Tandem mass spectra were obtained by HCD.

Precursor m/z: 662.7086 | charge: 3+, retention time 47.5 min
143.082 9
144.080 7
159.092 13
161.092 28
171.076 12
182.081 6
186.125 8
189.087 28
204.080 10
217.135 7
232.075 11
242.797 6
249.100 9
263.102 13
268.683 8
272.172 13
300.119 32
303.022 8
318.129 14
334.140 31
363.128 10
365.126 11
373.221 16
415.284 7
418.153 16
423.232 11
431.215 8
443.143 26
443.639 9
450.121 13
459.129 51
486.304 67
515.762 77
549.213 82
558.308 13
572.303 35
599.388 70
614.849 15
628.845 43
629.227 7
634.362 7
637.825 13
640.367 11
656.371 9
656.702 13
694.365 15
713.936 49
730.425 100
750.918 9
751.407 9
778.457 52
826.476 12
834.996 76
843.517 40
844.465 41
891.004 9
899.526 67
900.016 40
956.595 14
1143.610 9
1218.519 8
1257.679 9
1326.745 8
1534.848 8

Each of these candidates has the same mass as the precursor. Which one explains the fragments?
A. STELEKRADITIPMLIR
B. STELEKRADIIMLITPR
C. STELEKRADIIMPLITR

B, sequence STELEKRADIIMLITPR. How many b and y ions does each candidate match? 13 for A, 21 for B and 17 for C.

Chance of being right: 99%
Peak assignments: a(2)+ = 161.092, b(2)-H2O+ = 171.076, b(2)+ = 189.087, y(2)+ = 272.172, b(3)-H2O+ = 300.119, b(3)+ = 318.129, y(3)+ = 373.221, b(4)+ = 431.215, y(4)+ = 486.304, b(9)++ = 515.762, b(10)++ = 572.303, y(5)+ = 599.388, b(11)++ = 628.845, parent-H2O+++ = 656.702, b(12)++ = 694.365, y(12)++ = 713.936, y(6)+ = 730.425, b(13)++ = 750.918, y(13)++ = 778.457, y(7)-NH3+ = 826.476, y(14)++ = 834.996, y(7)+ = 843.517, b(7)+ = 844.465, y(15)-NH3++ = 891.004, y(15)++ = 899.526, y(8)+ = 956.595, b(10)+ = 1143.610